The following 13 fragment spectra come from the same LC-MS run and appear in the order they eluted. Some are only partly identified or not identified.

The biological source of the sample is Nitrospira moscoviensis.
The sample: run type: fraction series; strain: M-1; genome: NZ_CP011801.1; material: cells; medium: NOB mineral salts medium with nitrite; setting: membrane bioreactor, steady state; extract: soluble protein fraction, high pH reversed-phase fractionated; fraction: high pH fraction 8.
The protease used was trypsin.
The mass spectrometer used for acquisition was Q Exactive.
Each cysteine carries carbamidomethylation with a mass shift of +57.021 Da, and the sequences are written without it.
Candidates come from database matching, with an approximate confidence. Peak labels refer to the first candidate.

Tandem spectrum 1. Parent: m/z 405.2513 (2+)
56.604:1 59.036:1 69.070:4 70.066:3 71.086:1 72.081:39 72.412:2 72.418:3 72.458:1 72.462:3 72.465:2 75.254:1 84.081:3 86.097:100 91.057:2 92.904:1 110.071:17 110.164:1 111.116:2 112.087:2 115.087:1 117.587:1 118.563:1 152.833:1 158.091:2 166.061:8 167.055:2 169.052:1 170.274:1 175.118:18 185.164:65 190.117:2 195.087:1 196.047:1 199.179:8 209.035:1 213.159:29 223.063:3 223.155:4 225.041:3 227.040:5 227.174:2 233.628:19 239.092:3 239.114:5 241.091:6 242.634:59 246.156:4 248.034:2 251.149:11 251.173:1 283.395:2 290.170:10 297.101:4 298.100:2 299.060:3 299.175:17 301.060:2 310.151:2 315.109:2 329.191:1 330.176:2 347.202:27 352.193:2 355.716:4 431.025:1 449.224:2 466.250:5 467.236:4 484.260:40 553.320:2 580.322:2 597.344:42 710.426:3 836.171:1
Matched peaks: y1 at 175.118; y2 at 246.156; y3 at 347.202; y4 at 484.260; y4²⁺ at 242.634; y5 at 597.344; y5²⁺ at 299.175; y6 at 710.426; y6²⁺ at 355.716; b2 at 213.159; y1-NH3 at 158.091; y3-H2O at 329.191; y3-NH3 at 330.176; y4-H2O at 466.250; y4-NH3 at 467.236; y4-H2O²⁺ at 233.628; y5-NH3 at 580.322; y5-H2O²⁺ at 290.170; a2 at 185.164; int. II-CO at 199.179; int. IH-CO at 223.155; int. II at 227.174; int. HT at 239.114; int. IH at 251.149; int. HTA at 310.151; int. IHT at 352.193; immonium V at 72.081; immonium L/I at 86.097; immonium H at 110.071; immonium R-NH3 at 112.087
Shortlist:
1) VIIHTAR	very strong
Calculated monoisotopic mass: 808.4919 Da | Error: -4.8 ppm | Measured neutral mass: 808.488 Da

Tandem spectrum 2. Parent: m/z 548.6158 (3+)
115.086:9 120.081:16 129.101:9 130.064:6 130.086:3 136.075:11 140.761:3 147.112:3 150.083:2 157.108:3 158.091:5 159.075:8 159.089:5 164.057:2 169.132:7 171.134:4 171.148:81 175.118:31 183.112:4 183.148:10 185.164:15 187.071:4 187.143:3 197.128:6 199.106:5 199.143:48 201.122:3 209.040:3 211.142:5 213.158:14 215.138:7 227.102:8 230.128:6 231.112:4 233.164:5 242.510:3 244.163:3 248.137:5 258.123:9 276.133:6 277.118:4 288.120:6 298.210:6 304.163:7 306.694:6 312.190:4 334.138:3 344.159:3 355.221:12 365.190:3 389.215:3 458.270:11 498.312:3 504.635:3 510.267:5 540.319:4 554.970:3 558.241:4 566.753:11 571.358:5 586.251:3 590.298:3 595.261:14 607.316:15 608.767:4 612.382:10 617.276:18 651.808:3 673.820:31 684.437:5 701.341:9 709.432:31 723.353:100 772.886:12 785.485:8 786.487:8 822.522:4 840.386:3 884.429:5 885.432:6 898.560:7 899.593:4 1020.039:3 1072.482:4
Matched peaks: y1 at 175.118; y4 at 510.267; y5 at 607.316; y5²⁺ at 304.163; y7 at 884.429; y9²⁺ at 566.753; y10²⁺ at 617.276; y11²⁺ at 673.820; y12²⁺ at 723.353; y13²⁺ at 772.886; b2 at 199.143; b3 at 298.210; y1-H2O at 157.108; y1-NH3 at 158.091; y5-NH3 at 590.298; y9-NH3²⁺ at 558.241; y10-NH3²⁺ at 608.767; a2 at 171.148; int. VI-CO at 185.164; int. IT-CO at 187.143; int. IT-H2O at 197.128; int. TP at 199.106; int. VI at 213.158; int. IT at 215.138; int. ITP at 312.190; immonium Y at 136.075
Shortlist:
1) VVVITPEYNPTAYR + a sodium ion in place of a proton (+21.982 Da) (site open)	strong
Measured neutral mass: 1642.826 Da

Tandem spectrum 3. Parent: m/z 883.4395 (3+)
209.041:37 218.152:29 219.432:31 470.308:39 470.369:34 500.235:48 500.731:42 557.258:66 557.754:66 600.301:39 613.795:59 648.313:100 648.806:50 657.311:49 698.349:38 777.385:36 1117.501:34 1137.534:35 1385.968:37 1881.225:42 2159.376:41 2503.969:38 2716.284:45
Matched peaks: y2 at 218.152; b8²⁺ at 500.235; b9²⁺ at 557.258; b10²⁺ at 613.795; b11²⁺ at 657.311; b11-H2O²⁺ at 648.313; b11-NH3²⁺ at 648.806; b12-NH3²⁺ at 698.349
Shortlist:
1) RYEALHNDNLSVVGADSQEFLAAK picked at isotope +1	weak
Measured neutral mass: 2647.297 Da (M+1 peak)

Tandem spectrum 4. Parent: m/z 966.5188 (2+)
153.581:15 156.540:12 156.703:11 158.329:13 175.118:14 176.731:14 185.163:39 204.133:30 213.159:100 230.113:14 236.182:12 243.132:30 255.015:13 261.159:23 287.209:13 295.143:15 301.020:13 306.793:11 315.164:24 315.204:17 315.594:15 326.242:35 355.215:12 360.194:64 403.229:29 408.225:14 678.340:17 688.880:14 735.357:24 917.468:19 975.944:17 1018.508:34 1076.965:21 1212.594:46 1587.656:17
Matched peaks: y2 at 204.133; y4 at 403.229; y9 at 917.468; y10 at 1018.508; y12 at 1212.594; b2 at 213.159; b3 at 326.242; y3-NH3 at 315.164; a2 at 185.163; int. TQ at 230.113; int. IF at 261.159; int. FF at 295.143; int. IFF at 408.225
Shortlist:
1) LVIFFVGHTGLTQDAQGK picked at isotope +1	strong
Calculated monoisotopic mass: 1930.0312 Da | Measured neutral mass: 1931.023 Da (M+1 peak)

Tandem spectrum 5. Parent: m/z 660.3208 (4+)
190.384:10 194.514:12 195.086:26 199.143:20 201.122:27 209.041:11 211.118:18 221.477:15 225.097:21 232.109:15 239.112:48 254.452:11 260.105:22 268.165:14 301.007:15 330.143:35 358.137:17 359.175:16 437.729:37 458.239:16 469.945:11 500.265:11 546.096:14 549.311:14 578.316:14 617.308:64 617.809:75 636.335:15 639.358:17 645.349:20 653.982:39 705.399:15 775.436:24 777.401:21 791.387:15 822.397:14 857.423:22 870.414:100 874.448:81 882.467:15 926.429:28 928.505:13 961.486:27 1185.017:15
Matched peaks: y7 at 639.358; y13²⁺ at 645.349; b2 at 199.143; b3 at 359.175; b4 at 458.239; b9 at 857.423; y13-H2O²⁺ at 636.335
Shortlist:
1) VVCVVGDGAMTAGMTLEGLHHAGGLGK picked at isotope +1	weak
Measured neutral mass: 2637.254 Da (M+1 peak)

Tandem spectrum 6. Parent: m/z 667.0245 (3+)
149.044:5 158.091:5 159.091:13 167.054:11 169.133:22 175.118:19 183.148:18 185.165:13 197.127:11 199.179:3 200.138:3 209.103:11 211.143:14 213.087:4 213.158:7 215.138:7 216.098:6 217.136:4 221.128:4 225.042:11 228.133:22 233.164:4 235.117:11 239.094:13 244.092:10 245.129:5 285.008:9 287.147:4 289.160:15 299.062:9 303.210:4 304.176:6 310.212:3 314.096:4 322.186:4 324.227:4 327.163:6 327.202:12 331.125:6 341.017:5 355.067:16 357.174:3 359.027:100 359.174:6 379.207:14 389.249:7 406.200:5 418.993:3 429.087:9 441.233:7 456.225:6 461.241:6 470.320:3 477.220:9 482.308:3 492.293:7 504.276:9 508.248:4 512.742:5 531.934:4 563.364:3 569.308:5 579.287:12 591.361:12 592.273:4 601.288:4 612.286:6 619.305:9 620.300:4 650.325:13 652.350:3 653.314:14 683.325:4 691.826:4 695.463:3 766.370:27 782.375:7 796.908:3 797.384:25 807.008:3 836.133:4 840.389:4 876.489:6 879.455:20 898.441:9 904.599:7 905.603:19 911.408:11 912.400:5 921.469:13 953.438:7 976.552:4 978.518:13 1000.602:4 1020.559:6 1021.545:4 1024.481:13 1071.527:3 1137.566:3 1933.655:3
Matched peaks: y1 at 175.118; y3 at 389.249; y4 at 504.276; y5 at 619.305; y6 at 766.370; y7 at 879.455; y8 at 978.518; b2 at 209.103; b3 at 322.186; b4 at 379.207; b5 at 492.293; b6 at 591.361; b9 at 921.469; b9²⁺ at 461.241; y1-NH3 at 158.091; y5-H2O at 601.288; b3-H2O at 304.176; a6 at 563.364; int. SQD at 331.125
Shortlist:
1) AHIGIVSQDVVLFDDTIR picked at isotope +1	very strong
Calculated monoisotopic mass: 1997.0582 Da | Measured neutral mass: 1998.052 Da (M+1 peak)

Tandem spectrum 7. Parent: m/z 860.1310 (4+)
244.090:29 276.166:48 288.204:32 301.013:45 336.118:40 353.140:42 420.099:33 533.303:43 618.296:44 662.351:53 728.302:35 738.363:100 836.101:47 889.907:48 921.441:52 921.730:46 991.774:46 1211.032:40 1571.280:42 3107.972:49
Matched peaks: y2 at 276.166; y4 at 533.303; y5 at 662.351; y7 at 921.441; b3 at 336.118
Shortlist:
1) GYDQPLNDLHNQFHAFDDNLCCVEKETR picked at isotope +2	weak
Measured neutral mass: 3436.495 Da (M+2 peak)

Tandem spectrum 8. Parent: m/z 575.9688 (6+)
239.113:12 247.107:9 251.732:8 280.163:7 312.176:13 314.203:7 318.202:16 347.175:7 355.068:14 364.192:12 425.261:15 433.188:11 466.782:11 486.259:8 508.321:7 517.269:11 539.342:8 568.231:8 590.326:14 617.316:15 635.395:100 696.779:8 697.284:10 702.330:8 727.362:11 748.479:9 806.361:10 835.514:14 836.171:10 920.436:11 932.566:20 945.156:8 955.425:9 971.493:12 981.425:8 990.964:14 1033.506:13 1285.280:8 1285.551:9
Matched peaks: y2 at 312.176; y3 at 425.261; y5 at 635.395; y5²⁺ at 318.202; y6 at 748.479; y7 at 835.514; y8 at 932.566; y8²⁺ at 466.782; b3 at 314.203; b11²⁺ at 617.316; b25³⁺ at 971.493
Shortlist:
1) TVIAFQAHHIDPAFYDRFYPQPSLPLIHR picked at isotope +1	strong
Calculated monoisotopic mass: 3448.7833 Da | Measured neutral mass: 3449.769 Da (M+1 peak)

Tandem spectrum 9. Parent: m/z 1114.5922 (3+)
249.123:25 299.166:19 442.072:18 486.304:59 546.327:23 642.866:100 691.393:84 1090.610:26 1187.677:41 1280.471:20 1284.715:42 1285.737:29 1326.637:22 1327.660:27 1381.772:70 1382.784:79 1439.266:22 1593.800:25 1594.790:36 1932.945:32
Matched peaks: y5 at 546.327; y10 at 1090.610; y11 at 1187.677; y12 at 1284.715; y12²⁺ at 642.866; y13 at 1381.772; y13²⁺ at 691.393; y28²⁺ at 1439.266; b2 at 249.123; y13 M+1 at 1382.784
Shortlist:
1) FTSQTGGSVANERPFPIGLPPPGQLFVTANLK picked at isotope +1	weak
Measured neutral mass: 3340.755 Da (M+1 peak)

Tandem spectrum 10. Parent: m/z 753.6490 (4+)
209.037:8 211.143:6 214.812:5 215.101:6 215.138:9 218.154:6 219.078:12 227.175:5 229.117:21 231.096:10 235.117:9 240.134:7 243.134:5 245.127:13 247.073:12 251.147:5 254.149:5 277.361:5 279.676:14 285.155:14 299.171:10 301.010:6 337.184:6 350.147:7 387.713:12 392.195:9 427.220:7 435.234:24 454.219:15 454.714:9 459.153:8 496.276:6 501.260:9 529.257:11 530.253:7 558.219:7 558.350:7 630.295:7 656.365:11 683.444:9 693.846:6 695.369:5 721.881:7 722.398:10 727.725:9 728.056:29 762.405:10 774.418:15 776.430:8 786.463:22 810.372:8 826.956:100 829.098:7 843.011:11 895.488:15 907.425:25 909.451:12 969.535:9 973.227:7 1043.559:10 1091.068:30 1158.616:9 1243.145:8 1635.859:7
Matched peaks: y4 at 558.350; y4²⁺ at 279.676; y5²⁺ at 337.184; y6 at 774.418; y6²⁺ at 387.713; y11²⁺ at 656.365; y12²⁺ at 721.881; y14²⁺ at 826.956; y15²⁺ at 895.488; y17³⁺ at 695.369; y18²⁺ at 1091.068; y18³⁺ at 727.725; b3 at 285.155; y14-NH3 at 1635.859; b9-H2O at 909.451; int. PFF at 392.195; int. PFFH at 529.257; y18³⁺ M+1 at 728.056
Shortlist:
1) GQVELTTTPFFHPIMPLVIDTDINRR picked at isotope +1	strong
Calculated monoisotopic mass: 3009.5746 Da | Measured neutral mass: 3010.567 Da (M+1 peak)

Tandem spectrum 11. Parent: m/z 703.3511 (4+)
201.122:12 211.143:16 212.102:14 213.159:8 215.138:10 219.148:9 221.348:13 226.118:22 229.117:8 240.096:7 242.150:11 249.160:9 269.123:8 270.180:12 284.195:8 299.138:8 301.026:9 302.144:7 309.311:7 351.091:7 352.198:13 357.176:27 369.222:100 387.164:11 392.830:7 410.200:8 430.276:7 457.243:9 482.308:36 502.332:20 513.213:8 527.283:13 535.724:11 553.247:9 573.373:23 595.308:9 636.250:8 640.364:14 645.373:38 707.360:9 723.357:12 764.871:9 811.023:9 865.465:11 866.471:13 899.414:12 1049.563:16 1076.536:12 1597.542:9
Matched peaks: y4 at 502.332; y5 at 573.373; y7 at 865.465; y9 at 1049.563; b3 at 270.180; b13²⁺ at 764.871; y7 M+1 at 866.471
Shortlist:
1) LGVFGEWQHPYLTMTPSYEATIIR picked at isotope +1	strong
Calculated monoisotopic mass: 2808.3945 Da | Measured neutral mass: 2809.375 Da (M+1 peak)

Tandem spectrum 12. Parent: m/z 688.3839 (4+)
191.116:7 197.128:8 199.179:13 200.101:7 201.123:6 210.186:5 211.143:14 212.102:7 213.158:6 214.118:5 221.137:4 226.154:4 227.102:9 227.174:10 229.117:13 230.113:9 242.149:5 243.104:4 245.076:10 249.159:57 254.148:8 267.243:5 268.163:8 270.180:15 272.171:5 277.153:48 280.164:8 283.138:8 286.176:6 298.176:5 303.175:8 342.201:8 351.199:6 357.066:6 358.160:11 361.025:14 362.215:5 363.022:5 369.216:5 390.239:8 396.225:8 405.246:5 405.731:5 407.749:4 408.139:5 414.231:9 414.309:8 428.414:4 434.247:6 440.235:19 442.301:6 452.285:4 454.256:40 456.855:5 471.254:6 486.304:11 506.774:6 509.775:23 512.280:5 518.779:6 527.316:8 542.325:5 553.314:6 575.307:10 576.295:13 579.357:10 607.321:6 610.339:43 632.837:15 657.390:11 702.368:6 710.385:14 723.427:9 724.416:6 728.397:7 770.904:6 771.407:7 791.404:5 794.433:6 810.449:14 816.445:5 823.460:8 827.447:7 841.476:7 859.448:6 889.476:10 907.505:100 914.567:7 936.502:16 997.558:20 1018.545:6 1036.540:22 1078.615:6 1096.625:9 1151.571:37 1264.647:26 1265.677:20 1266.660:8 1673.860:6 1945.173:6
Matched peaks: y2 at 303.175; y3 at 440.235; y4 at 553.314; y5 at 610.339; y6 at 723.427; y6²⁺ at 362.215; y7 at 810.449; y7²⁺ at 405.731; y8 at 907.505; y8²⁺ at 454.256; y9 at 1036.540; y9²⁺ at 518.779; y10 at 1151.571; y10²⁺ at 576.295; y11 at 1264.647; y11²⁺ at 632.837; y13²⁺ at 770.904; y14²⁺ at 827.447; b3 at 286.176; b4 at 414.231; b5 at 527.316; b8 at 728.397; b9 at 841.476; b11 at 997.558; b12 at 1096.625; y9-H2O at 1018.545; y9-H2O²⁺ at 509.775; b3-H2O at 268.163; b4-H2O at 396.225; b8-H2O at 710.385; b9-H2O at 823.460; b12-H2O at 1078.615; int. IL-CO at 199.179; int. SI at 201.123; int. TQ-H2O at 212.102; int. LV at 213.158; int. EP at 227.102; int. IL at 227.174; int. LD at 229.117; int. TQ at 230.113; int. QI at 242.149; int. DE at 245.076; int. LY-CO at 249.159; int. GLV at 270.180; int. LY at 277.153; int. PSI-H2O at 280.164; int. PSI at 298.176; int. ILD at 342.201; int. LDE at 358.160; int. LYI at 390.239; y13²⁺ M+1 at 771.407
Shortlist:
1) LATQIGSGLVGVLYILDEPSIGLHQR picked at isotope +1	very strong
Calculated monoisotopic mass: 2748.5174 Da | Measured neutral mass: 2749.506 Da (M+1 peak)

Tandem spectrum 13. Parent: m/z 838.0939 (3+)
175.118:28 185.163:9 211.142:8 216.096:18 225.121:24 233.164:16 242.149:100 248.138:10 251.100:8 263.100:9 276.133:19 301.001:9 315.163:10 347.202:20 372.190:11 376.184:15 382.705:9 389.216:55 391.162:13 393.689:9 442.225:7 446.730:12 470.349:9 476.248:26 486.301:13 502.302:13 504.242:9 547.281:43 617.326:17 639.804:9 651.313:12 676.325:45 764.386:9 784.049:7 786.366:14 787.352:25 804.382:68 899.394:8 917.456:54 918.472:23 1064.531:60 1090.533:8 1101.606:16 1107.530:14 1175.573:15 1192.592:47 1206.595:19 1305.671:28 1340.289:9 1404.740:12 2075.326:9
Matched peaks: y1 at 175.118; y3 at 347.202; y4 at 476.248; y5 at 547.281; y6 at 676.325; y7 at 804.382; y8 at 917.456; y9 at 1064.531; y10 at 1192.592; y11 at 1305.671; y12 at 1404.740; b2 at 242.149; b3 at 389.216; b4 at 502.302; b5 at 617.326; b6 at 764.386; b9 at 1107.530; b10 at 1206.595; y7-H2O at 786.366; y7-NH3 at 787.352; y7-H2O²⁺ at 393.689; y10-NH3 at 1175.573; b2-NH3 at 225.121; b3-NH3 at 372.190; int. QS at 216.096; int. QF-CO at 248.138; int. DF at 263.100; int. QF at 276.133; int. SQV at 315.163; int. FID at 376.184; int. DFQ at 391.162; int. IQEA at 442.225; int. QFID at 504.242
Shortlist:
1) LQFIDFQSQVIQFIQEAETAR picked at isotope +1	strong
Calculated monoisotopic mass: 2510.2805 Da | Measured neutral mass: 2511.260 Da (M+1 peak)